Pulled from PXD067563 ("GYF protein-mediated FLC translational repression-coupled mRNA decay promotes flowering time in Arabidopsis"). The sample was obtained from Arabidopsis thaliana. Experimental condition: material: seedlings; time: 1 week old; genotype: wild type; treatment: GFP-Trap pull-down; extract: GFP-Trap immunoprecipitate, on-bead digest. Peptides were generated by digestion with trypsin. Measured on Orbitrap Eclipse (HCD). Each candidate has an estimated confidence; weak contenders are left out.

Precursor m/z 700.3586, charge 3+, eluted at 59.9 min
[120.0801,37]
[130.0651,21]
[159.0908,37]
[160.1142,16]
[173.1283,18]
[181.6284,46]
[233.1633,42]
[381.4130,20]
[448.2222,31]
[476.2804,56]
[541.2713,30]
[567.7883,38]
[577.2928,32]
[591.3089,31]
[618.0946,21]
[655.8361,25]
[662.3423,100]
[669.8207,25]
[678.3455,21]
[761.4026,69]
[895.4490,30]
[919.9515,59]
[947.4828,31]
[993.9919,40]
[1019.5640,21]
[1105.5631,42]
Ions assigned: 476.28: y4; 591.31: y5 +D; 662.34: y6 +A; 761.40: y7 +V; 947.48: y8 +W; 1105.56: y10 +SA; 919.95: y16^2; 895.45: b7; 448.22: b7^2; 541.27: b9^2 +VS; 669.82: b11^2 +AW; 567.79: b10-H2O^2; 233.16: a2; 120.08: imm. F; 159.09: imm. W
Assignment: LFDERPHVSAWVADITSR, 99%
Calculated mass: 2098.0596 Da | Cleavages seen: 9 of 17 | Stretches of unproven order: L1-F2, D3-H7, I15-R18